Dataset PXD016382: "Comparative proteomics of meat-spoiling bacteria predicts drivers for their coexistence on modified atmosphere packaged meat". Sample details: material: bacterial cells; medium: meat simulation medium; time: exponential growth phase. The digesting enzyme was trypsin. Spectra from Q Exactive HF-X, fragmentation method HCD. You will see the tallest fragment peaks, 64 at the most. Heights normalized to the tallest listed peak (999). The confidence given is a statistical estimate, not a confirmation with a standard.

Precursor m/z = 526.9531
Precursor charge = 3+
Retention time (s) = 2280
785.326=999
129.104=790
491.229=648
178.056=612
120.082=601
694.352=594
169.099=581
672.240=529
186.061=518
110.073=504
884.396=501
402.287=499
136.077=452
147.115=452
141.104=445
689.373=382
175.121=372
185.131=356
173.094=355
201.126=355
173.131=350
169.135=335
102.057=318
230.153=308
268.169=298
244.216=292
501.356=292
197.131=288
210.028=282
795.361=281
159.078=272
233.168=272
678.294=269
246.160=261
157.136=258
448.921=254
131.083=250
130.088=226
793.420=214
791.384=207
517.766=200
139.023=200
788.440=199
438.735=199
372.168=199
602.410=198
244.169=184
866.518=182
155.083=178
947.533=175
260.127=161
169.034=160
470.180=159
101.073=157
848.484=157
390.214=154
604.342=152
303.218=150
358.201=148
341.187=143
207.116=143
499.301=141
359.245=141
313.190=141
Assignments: 102.057 -> imm E; 110.073 -> imm H; 120.082 -> imm F; 136.077 -> imm Y; 175.121 -> y1; 207.116 -> a2; 260.127 -> b4++; 303.218 -> y2; 372.168 -> b3; 402.287 -> y3; 448.921 -> y11+++; 501.356 -> y4; 602.410 -> y5; 604.342 -> y10++; 694.352 -> b12-NH3++; 947.533 -> y8
Sequences that fit:
1) YAHFITDETVVKR, high, 99%
Modified residues: none
Chemical formula: C72H111N19O21
Intensity explained: 25%
Backbone bonds with an ion: 9 of 12
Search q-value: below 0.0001
Protein match: Galactokinase (galK, A0ABS7V2A1)
Protein positions: 260-272
Neutral mass: 1577.837 Da